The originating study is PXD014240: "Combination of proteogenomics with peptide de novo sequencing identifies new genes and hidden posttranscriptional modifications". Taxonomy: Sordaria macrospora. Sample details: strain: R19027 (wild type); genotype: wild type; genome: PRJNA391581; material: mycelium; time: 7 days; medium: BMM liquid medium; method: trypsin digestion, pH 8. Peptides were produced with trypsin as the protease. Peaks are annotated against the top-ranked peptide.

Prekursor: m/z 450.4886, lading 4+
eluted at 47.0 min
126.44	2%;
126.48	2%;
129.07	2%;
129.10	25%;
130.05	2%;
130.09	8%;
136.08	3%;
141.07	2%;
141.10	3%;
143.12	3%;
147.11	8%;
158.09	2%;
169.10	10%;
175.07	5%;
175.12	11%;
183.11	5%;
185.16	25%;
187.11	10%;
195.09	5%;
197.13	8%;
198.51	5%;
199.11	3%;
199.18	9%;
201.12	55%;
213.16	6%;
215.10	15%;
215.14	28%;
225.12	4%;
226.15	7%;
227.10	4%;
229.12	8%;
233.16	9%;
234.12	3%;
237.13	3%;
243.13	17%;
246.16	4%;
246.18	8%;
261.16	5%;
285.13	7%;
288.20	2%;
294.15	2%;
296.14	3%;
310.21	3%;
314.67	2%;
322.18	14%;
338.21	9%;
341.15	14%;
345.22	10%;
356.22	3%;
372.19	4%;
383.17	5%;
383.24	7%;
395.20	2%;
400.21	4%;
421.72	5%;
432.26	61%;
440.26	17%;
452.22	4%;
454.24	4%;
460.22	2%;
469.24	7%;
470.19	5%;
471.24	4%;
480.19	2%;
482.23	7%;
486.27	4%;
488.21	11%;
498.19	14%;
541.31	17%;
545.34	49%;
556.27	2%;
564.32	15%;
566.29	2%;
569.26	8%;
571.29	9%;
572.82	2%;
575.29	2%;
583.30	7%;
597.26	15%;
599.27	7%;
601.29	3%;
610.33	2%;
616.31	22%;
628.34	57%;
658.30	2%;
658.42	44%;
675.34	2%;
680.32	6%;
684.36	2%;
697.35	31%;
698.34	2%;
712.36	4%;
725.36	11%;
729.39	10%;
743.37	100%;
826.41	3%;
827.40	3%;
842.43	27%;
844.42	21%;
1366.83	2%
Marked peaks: 147.11 y_1+ +K, 246.18 y_2+ +V, 383.24 y_3+ +H, 440.26 y_4+ +G, 541.31 y_5+ +T, 628.34 y_6+ +S, 314.67 y_6++, 743.37 y_7+ +D, 372.19 y_7++, 842.43 y_8+ +V, 421.72 y_8++, 229.12 b_2+ +DL, 583.30 b_5+ +KPE, 697.35 b_6+ +N, 844.42 b_7+ +F, 129.10 y_1-H2O+, 130.09 y_1-NH3+, 610.33 y_6-H2O+, 725.36 y_7-H2O+, 680.32 b_6-NH3+, 826.41 b_7-H2O+, 827.40 b_7-NH3+, 201.12 a_2+, 296.14 TGH internal, 341.15 PEN internal, 383.17 STGH internal, 395.20 TGHV internal, 469.24 KPEN internal, 488.21 PENF internal
Potential peptides:
1. DLKPENFLVDSTGHVK (confidence 0.99)
Modified residues: none | Matched intensity: 45% | Bond coverage: 12 of 15 | Measured neutral mass: 1797.925 Da | Order not shown by the fragments: D1-L2, K3-E5
Another precursor seems to contribute: ELLLSVAR [z=2] - 175.12 y_1+, 243.13 b_2+, 246.16 y_2+, 345.22 y_3+, 356.22 b_3+, 432.26 y_4+, 545.34 y_5+, 658.42 y_6+